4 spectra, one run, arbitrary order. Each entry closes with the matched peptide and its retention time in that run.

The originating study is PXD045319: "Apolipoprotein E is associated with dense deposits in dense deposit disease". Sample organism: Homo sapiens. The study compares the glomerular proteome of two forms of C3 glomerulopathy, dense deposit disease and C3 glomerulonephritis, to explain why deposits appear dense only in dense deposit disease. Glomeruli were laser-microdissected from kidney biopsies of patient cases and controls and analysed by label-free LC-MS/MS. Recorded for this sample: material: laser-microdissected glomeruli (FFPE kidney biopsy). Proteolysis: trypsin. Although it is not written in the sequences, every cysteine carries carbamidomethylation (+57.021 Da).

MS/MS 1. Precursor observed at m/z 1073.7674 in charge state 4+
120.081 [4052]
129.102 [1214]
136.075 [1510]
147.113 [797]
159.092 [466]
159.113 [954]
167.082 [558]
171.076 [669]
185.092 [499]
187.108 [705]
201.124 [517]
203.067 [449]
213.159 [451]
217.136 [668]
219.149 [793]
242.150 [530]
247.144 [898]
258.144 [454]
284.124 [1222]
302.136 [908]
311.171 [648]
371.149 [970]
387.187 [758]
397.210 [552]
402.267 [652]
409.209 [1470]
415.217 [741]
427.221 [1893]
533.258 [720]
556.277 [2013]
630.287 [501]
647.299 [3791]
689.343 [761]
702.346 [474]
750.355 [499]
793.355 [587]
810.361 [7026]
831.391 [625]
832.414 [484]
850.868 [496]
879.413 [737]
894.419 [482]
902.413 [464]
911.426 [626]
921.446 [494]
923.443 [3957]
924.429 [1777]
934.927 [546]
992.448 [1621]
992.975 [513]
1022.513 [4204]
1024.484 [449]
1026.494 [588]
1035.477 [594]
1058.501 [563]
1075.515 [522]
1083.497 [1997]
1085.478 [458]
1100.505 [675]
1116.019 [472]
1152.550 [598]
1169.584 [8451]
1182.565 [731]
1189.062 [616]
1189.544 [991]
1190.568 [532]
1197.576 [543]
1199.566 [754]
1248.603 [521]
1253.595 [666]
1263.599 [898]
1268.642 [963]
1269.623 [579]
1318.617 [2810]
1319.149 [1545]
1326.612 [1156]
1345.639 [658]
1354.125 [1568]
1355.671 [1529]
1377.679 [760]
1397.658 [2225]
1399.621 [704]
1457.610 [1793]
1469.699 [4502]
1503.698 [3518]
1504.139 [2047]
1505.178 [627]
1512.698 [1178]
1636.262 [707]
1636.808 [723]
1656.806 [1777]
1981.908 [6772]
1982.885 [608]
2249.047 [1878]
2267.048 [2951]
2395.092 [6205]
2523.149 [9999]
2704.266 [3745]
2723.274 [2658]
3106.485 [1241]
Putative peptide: (-17.03)-QTITFQECVHDDSRPALPSTQQLSVDSVFVLYNQEEK (confidence 99%)
Marked peaks: 147.11 = y1+; 533.26 = y4+; 647.30 = y5+; 810.36 = y6+; 923.44 = y7+; 1022.51 = y8+; 1169.58 = y9+; 1268.64 = y10+; 1355.67 = y11+; 1656.81 = y14+; 1197.58 = y31+++; 427.22 = b4+; 702.35 = b6+; 831.39 = b7+; 1457.61 = b12+; 850.87 = b14++; 934.93 = b16++; 1981.91 = b17+; 1083.50 = b19++; 2267.05 = b20+; 2395.09 = b21+; 2523.15 = b22+; 1318.62 = b23++; 879.41 = b23+++; 2723.27 = b24+; 1512.70 = b27++; 129.10 = y1-H2O+; 258.14 = y2-H2O+; 387.19 = y3-H2O+; 1152.55 = y9-NH3+; 409.21 = b4-H2O+; 556.28 = b5-H2O+; 2249.05 = b20-H2O+; 1189.06 = b21-H2O++; 1189.54 = b21-NH3++; 1503.70 = b27-H2O++; 3106.49 = b28-NH3+; 185.09 = a2+; 159.11 = SV-CO internal; 187.11 = SV internal; 201.12 = LS internal; 203.07 = DS internal; 213.16 = VL internal; 219.15 = VF-CO internal; 242.15 = QL internal; 247.14 = VF internal; 284.12 = SVD-H2O internal; 302.14 = SVD internal; 415.22 = LSVD internal; 120.08 = immonium F; 136.08 = immonium Y
Eluted at 73.4 min

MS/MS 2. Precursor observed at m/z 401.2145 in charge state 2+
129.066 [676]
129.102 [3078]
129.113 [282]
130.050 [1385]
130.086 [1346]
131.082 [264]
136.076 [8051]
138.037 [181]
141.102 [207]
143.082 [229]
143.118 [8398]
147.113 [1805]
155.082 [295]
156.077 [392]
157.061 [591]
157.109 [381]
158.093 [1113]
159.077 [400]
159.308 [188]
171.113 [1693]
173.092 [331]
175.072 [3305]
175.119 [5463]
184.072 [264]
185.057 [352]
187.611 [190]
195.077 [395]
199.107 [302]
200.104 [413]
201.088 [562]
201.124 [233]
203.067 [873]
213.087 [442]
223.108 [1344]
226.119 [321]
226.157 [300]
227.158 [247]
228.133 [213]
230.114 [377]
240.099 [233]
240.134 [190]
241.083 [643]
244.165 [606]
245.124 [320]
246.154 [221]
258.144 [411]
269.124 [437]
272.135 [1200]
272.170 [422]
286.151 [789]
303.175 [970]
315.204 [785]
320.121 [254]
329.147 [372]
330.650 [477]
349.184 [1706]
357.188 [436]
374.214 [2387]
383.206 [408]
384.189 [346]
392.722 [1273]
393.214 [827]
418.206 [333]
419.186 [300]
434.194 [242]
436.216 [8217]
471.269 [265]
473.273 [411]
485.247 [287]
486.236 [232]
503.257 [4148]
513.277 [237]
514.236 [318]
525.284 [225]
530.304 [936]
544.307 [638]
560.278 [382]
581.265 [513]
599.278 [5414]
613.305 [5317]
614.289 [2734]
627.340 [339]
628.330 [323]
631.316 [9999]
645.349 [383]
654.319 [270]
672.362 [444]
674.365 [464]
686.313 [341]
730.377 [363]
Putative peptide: AVQEAQR (confidence 99%)
Marked peaks: 175.12 = y1+; 303.18 = y2+; 374.21 = y3+; 503.26 = y4+; 631.32 = y5+; 730.38 = y6+; 171.11 = b2+; 157.11 = y1-H2O+; 158.09 = y1-NH3+; 286.15 = y2-NH3+; 357.19 = y3-NH3+; 485.25 = y4-H2O+; 613.31 = y5-H2O+; 614.29 = y5-NH3+; 143.12 = a2+; 173.09 = EA-CO internal; 200.10 = AQ internal; 201.09 = EA internal; 228.13 = VQ internal; 329.15 = QEA internal; 129.11 = immonium R
Eluted at 5.7 min

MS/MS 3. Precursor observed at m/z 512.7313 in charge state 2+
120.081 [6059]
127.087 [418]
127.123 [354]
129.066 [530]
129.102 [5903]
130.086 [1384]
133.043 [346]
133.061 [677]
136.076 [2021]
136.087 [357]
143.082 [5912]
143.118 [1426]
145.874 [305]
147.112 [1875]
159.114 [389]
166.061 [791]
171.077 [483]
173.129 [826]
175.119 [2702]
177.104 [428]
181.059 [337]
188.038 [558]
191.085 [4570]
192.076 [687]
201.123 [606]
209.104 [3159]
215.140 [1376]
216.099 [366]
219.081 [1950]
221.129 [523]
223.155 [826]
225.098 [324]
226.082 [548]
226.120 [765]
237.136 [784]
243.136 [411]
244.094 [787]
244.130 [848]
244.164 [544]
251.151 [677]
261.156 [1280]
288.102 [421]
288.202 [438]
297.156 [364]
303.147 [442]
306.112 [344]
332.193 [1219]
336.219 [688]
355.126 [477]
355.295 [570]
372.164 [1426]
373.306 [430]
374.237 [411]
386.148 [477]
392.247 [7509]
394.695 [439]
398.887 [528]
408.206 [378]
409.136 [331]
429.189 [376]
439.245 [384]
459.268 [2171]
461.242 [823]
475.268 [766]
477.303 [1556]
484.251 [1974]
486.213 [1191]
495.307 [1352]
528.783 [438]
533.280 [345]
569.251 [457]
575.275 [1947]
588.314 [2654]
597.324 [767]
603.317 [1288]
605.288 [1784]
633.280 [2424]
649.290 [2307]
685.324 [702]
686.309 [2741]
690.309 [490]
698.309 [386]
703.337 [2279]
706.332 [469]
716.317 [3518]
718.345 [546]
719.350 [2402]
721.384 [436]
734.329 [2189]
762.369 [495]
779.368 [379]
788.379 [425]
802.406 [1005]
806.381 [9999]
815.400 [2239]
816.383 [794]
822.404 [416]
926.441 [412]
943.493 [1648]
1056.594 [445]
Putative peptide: SMSMEGNIR (confidence 99%)
Marked peaks: 175.12 = y1+; 288.20 = y2+; 459.27 = y4+; 588.31 = y5+; 719.35 = y6+; 806.38 = y7+; 219.08 = b2+; 306.11 = b3+; 788.38 = y7-H2O+; 394.70 = y7-H2O++; 288.10 = b3-H2O+; 191.09 = a2+
Likely co-fragmented peptide: AHYGGFTVQNEANK, 3+, precursor 512.58. Ions: 147.11 = y1+; 209.10 = b2+; 261.16 = y2+; 332.19 = y3+; 372.16 = b3+; 429.19 = b4+; 486.21 = b5+; 575.28 = y5+; 633.28 = b6+; 703.34 = y6+; 734.33 = b7+; 802.41 = y7+
Eluted at 19.8 min

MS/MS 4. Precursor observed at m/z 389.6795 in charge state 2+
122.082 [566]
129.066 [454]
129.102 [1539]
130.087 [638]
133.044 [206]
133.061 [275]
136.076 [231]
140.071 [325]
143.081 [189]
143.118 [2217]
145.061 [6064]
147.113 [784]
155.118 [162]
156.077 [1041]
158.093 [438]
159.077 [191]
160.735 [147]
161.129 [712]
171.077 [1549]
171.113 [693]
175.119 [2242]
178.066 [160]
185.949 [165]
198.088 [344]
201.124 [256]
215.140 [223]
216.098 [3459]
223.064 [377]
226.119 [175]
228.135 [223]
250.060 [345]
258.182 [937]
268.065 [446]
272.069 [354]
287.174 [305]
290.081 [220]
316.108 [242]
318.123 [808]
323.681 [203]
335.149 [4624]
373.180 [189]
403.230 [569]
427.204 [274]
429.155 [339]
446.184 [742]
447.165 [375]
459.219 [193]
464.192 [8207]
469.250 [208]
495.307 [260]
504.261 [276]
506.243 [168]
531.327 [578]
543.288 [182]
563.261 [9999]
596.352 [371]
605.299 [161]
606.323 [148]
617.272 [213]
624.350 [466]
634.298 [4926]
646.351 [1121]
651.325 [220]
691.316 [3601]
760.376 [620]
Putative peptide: SGAVECR (confidence 99%)
Marked peaks: 175.12 = y1+; 335.15 = y2+; 464.19 = y3+; 563.26 = y4+; 634.30 = y5+; 691.32 = y6+; 145.06 = b2+; 216.10 = b3+; 158.09 = y1-NH3+; 318.12 = y2-NH3+; 446.18 = y3-H2O+; 447.17 = y3-NH3+; 617.27 = y5-NH3+; 198.09 = b3-H2O+; 129.07 = GA internal; 143.12 = AV-CO internal; 171.11 = AV internal; 228.14 = GAV internal; 272.07 = EC-H2O internal; 290.08 = EC internal; 133.04 = immonium C(cam)
Eluted at 6.1 min